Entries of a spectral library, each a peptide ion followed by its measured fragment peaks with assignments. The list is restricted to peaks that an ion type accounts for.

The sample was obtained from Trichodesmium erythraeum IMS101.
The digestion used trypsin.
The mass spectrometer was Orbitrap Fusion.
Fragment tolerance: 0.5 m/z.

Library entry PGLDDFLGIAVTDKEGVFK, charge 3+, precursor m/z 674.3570
[147.01,73%] <y1>;[155.01,53%] <b2>;[383.14,100%] <b4>;[480.08,47%] <b5-18>;[498.16,60%] <b5>;[645.11,57%] <b6>;[707.35,77%] <y6>;[815.24,57%] <b8>;[923.42,76%] <y8>;[1022.41,64%] <y9>;
[1093.46,97%] <y10>;[1094.46,76%] <y10 isotope>;[1263.56,70%] <y12>
Est. probability: 99%